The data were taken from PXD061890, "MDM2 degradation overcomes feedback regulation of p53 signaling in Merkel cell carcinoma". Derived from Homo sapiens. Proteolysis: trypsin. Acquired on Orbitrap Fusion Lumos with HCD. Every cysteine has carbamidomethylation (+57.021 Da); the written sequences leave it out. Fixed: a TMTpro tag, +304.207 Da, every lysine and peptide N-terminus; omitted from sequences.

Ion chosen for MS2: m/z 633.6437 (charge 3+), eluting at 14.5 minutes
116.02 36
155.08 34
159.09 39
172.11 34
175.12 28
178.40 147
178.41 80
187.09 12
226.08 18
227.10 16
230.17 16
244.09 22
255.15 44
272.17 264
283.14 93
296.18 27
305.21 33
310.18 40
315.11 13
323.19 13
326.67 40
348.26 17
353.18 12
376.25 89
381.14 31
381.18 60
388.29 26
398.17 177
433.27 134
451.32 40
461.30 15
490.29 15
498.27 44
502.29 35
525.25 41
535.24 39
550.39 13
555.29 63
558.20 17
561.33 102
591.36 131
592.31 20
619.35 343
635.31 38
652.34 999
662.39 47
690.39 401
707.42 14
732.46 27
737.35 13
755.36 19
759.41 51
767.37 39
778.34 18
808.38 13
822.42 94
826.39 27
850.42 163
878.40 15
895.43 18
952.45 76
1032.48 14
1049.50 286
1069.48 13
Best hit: AGWACPGQDPGPEPR, near certain, 99%
PTMs: only the fixed ones; Formula: C76[13C]7H124N22[15N]2O25S; Theoretical neutral mass: 1897.9066 Da; Precursor mass error: +1.4 ppm; Intensity explained: 80%; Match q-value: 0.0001; Source protein: Actin-related protein 5 (ACTR5, Q9H9F9); Location: 44-58; Neutral mass: 1897.909 Da; Order not fixed by the main ion series: P12-E13
Peak assignments: 155.08: internal PG, 159.09: W immonium, 175.12: y1, 227.10: internal PE, 244.09: internal QD, 255.15: y2-NH3, 272.17: y2, 283.14: internal PGQ, 305.21: cleaved tag, 315.11: internal CPG, 326.67: y6(2+), 348.26: a1, 376.25: b1, 381.18: internal PGPE, 398.17: internal PGQD, 433.27: b2, 498.27: y4, 525.25: y10(2+), 555.29: y5, 591.36: a3, 619.35: b3, 635.31: y6-NH3, 652.34: y6, 662.39: a4, 690.39: b4, 767.37: y7, 822.42: a5, 850.42: b5, 878.40: y8-NH3, 895.43: y8, 952.45: y9, 1032.48: y10-NH3, 1049.50: y10